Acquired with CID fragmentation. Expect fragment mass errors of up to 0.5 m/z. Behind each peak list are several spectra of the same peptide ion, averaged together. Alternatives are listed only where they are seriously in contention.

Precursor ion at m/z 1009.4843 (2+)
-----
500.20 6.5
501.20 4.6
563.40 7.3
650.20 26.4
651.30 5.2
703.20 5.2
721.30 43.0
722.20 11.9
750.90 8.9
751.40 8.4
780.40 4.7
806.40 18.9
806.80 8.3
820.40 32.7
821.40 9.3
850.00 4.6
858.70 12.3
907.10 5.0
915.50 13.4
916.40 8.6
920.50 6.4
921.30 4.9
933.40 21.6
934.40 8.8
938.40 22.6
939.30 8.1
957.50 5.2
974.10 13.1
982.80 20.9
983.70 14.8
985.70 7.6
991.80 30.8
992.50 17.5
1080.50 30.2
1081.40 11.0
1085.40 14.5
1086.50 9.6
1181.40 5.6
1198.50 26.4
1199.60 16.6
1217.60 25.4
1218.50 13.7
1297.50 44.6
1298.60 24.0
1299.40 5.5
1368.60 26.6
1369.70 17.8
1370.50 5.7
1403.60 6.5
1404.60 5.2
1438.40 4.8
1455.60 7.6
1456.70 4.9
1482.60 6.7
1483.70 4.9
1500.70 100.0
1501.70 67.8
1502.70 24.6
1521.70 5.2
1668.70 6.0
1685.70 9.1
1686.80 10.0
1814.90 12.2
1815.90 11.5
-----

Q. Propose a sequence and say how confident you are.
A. STNSQPWHFIVASTEEGK [0.99]

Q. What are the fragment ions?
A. y13+ = 1500.70, y13+ M+1 = 1501.70, b11+ = 1297.50, y7+ = 721.30, y8+ = 820.40, y10+ = 1080.50, b12+ = 1368.60, y6+ = 650.20, b10+ = 1198.50, y11+ = 1217.60, b11+ M+1 = 1298.60, b8+ = 938.40, y9+ = 933.40, b12+ M+1 = 1369.70, b10+ M+1 = 1199.60, b9+ = 1085.40, y11+ M+1 = 1218.50, y16++ or y9-H2O+ = 915.50, y15++ = 858.70, b16+ = 1814.90, y7+ M+1 = 722.20, b16+ M+1 = 1815.90, y10+ M+1 = 1081.40, b15+ M+1 = 1686.80, b9+ M+1 = 1086.50, y8+ M+1 = 821.40, b15+ = 1685.70, y13++ = 750.90, y9+ M+1 = 934.40, b8+ M+1 = 939.30, b13+ = 1455.60, y5+ = 563.40, y13-H2O+ = 1482.60, b5-H2O+ = 500.20, y12+ = 1403.60, b15-NH3+ = 1668.70, b10-NH3+ = 1181.40, y12+ M+1 = 1404.60, y6+ M+1 = 651.30, y7-H2O+ = 703.20, b13+ M+1 = 1456.70